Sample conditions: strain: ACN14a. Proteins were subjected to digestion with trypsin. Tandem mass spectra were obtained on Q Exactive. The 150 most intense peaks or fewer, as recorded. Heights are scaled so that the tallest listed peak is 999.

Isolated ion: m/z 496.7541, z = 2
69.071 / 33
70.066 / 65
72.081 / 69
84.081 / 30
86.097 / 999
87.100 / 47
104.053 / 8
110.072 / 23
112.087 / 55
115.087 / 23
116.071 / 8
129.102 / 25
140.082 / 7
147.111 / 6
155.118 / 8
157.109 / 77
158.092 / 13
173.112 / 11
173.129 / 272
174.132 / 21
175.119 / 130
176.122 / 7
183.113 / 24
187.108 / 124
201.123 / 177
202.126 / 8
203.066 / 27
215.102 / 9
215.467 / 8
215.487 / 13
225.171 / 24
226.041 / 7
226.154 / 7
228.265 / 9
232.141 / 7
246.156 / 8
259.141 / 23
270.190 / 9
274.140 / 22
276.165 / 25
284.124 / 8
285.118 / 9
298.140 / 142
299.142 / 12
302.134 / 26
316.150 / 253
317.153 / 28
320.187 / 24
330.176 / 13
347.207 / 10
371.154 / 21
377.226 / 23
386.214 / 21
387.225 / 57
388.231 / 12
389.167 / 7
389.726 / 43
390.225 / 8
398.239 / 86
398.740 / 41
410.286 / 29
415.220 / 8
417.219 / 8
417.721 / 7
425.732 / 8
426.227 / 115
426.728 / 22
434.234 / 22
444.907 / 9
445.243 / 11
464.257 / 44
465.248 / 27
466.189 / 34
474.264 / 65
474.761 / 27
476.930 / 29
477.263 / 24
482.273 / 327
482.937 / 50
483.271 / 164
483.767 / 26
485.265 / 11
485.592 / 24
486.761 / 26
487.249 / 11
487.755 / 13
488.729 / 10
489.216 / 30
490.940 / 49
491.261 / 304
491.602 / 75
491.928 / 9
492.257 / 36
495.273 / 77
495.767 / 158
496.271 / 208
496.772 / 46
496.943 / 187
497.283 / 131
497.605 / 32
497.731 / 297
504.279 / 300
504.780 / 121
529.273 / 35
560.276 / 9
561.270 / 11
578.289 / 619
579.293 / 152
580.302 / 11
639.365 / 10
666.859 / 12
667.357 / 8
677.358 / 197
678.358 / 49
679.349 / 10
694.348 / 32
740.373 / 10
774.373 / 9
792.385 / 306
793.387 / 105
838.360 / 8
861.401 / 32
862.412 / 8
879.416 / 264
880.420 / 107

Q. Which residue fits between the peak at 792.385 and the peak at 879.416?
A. The residue mass of serine (S) is 87.032, which matches the gap of 87.031.

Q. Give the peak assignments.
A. 72.081 (immonium V), 86.097 (immonium L/I), 87.100 (immonium L/I M+1), 112.087 (immonium R-NH3), 157.109 (y1-H2O), 158.092 (y1-NH3), 173.129 (a2), 174.132 (a2 M+1), 175.119 (y1), 176.122 (y1 M+1), 183.113 (b2-H2O), 187.108 (int VS), 201.123 (b2), 202.126 (b2 M+1), 203.066 (int SD), 215.102 (int DV), 259.141 (y2-NH3), 276.165 (y2), 284.124 (int SDV-H2O), 298.140 (b3-H2O), 299.142 (b3-H2O M+1), 302.134 (int SDV), 316.150 (b3), 317.153 (b3 M+1), 330.176 (y3-NH3), 347.207 (y3), 387.225 (a4), 388.231 (a4 M+1), 389.167 (int SDVS), 415.220 (b4), 434.234 (y4), 491.261 (y5), 560.276 (y6-H2O), 578.289 (y6), 579.293 (y6 M+1), 677.358 (y7), 678.358 (y7 M+1), 774.373 (y8-H2O), 792.385 (y8), 793.387 (y8 M+1), 861.401 (y9-H2O), 862.412 (y9-H2O M+1), 879.416 (y9), 880.420 (y9 M+1)

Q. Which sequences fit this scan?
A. ISDVSGSATR (confidence 99%)
Apparently also in the isolation window: RLPDPDRPRPGGR [z=3] - 232.141 (y2), 270.190 (b2), 386.214 (y4), 482.273 (b4), 639.365 (y6), 694.348 (b6)